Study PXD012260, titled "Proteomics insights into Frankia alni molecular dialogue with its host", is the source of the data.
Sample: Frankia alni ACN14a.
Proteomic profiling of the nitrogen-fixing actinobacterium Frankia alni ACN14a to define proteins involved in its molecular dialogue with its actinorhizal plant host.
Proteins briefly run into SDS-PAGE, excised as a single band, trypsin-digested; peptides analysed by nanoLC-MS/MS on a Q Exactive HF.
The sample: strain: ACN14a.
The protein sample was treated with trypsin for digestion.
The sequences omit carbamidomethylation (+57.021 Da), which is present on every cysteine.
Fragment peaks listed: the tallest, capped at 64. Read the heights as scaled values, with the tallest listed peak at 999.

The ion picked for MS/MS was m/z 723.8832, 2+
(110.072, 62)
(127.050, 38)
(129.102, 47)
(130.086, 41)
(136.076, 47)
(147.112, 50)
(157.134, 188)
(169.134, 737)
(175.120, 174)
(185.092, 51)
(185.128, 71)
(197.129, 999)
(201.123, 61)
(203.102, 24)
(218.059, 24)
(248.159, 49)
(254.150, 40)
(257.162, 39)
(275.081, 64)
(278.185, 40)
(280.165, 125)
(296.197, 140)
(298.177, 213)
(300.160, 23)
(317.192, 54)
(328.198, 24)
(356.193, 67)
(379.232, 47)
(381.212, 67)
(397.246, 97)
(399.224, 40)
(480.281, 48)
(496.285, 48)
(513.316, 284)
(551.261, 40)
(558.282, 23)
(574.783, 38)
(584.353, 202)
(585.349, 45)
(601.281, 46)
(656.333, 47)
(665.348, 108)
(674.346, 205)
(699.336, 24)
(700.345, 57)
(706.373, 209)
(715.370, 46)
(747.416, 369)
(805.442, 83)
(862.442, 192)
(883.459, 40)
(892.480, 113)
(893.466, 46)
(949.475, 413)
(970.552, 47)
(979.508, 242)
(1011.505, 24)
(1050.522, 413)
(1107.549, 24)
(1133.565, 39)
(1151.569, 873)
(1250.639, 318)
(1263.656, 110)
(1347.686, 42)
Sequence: VPVTTSDYAPVAAR
Assignment confidence: 99%
Alternative assignments: n/a
Modified residues: none | Formula: C64H103N17O21 | Explained intensity: 76% | Bonds covered: 11 of 13 | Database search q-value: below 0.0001 | Protein match: Leucine-binding protein domain-containing protein (FRAAL3824, Q0RJ46) | Organism: Frankia alni | Neutral mass: 1445.752 Da
Fragment matches:
mz,ion
136.076,imm Y
169.134,a2
175.120,y1
185.092,int TT-H2O
197.129,b2
201.123,int VT
203.102,int TT
278.185,b3-H2O
280.165,int PVT-H2O
296.197,b3
298.177,int PVT
317.192,y3
379.232,b4-H2O
397.246,b4
399.224,int PVTT
480.281,b5-H2O
496.285,y5-NH3
513.316,y5
584.353,y6
601.281,int PVTTSD
665.348,y13-H2O^2
674.346,y13^2
700.345,b7
715.370,prec-NH3^2
747.416,y7
862.442,y8
949.475,y9
1050.522,y10
1133.565,y11-H2O
1151.569,y11
1250.639,y12
1347.686,y13